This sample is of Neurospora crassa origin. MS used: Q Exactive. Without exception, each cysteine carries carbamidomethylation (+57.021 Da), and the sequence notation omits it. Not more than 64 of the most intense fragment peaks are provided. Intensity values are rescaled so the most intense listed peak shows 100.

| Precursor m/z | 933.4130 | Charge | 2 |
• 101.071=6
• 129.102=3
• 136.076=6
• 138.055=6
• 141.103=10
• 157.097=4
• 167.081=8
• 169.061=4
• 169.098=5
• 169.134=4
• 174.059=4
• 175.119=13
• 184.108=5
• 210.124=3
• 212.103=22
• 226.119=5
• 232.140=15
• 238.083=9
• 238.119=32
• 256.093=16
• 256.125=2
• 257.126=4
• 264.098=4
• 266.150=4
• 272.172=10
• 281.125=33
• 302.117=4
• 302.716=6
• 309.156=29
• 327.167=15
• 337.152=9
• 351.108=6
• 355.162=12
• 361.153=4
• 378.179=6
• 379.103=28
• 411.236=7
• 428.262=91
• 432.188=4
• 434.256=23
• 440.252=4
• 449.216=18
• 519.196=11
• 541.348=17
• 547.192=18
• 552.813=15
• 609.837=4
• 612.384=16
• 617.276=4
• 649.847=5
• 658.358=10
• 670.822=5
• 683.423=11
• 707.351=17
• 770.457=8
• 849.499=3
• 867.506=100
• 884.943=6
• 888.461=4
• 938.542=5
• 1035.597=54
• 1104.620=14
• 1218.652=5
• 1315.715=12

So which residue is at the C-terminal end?
It is arginine (R).

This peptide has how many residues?
Peptide length = 18 residues.

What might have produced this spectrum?
EGS(ph)VPNS(ph)PAPSAALPVGR (prob. 99%)

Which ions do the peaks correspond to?
175.119 -> y1+ +R, 232.140 -> y2+ +G, 428.262 -> y4+ +PV, 541.348 -> y5+ +L, 612.384 -> y6+ +A, 683.423 -> y7+ +A, 770.457 -> y8+ +S, 867.506 -> y9+ +P, 434.256 -> y9++, 938.542 -> y10+ +A, 1035.597 -> y11+ +P, 707.351 -> y14++ +PNS(ph), 411.236 -> y4-NH3+, 849.499 -> y9-H2O+, 1104.620 -> y12-H3PO4+, 552.813 -> y12-H3PO4++, 1218.652 -> y13-H3PO4+, 609.837 -> y13-H3PO4++, 1315.715 -> y14-H3PO4+, 658.358 -> y14-H3PO4++, 169.061 -> b2-H2O+, 256.093 -> b3-H3PO4+, 355.162 -> b4-H3PO4+, 129.102 -> internal VG-CO, 141.103 -> internal PA-CO, 157.097 -> internal VG, 169.098 -> internal PA, 184.108 -> internal PN-CO, 212.103 -> internal PN, 238.119 -> internal APS-H2O, 256.125 -> internal APS, 266.150 -> internal PAP, 327.167 -> internal APSA, 379.103 -> internal PNS(ph), 440.252 -> internal PSAAL, 547.192 -> internal PNS(ph)PA

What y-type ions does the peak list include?
y1, y2, y4, y5, y6, y7, y8, y9, y10, y11 and y14.

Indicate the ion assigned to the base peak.
Assignment for m/z 867.506: y9+, i.e. the last 9 residues (PSAALPVGR), charge 1+.